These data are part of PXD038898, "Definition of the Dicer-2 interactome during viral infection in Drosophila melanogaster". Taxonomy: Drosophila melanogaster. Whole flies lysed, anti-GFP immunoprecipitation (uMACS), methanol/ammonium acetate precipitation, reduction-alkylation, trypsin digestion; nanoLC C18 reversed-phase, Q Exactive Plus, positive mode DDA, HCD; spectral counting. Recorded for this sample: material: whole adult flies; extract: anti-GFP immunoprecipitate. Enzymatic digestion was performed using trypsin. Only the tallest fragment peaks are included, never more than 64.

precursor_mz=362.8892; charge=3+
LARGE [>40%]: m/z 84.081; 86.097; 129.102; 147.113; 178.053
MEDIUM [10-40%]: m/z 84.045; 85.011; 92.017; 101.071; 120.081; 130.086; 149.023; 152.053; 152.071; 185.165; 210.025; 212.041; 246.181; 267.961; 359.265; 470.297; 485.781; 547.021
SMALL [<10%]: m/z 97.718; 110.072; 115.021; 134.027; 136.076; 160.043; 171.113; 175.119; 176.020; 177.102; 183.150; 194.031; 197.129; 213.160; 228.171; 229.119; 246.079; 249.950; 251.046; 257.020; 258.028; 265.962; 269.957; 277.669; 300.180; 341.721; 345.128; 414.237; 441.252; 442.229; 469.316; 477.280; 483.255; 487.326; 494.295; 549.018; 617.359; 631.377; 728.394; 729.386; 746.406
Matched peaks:
- y1+ +K, 147.113
- y2+ +V, 246.181
- y3+ +L, 359.265
- y4+ +Q, 487.326
- y6+ +GS, 631.377
- y7+ +D, 746.406
- y9++ +KL, 494.295
- b2+ +VK, 228.171
- b7+, 728.394
- y1-H2O+, 129.102
- y1-NH3+, 130.086
- y4-H2O+, 469.316
- y4-NH3+, 470.297
- y9-NH3++, 485.781
- int. KLDG, 414.237
- Q-NH3 immonium, 84.045
- K-NH3 immonium, 84.081
- L/I immonium, 86.097
- Q immonium, 101.071
Hits:
1) VKLDGSQLVK 99%
Mods: none; Calculated mass: 1085.6445 Da; Precursor mass error: +1.2 ppm; Matched intensity: 53%; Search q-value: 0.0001; Observed mass: 1085.646 Da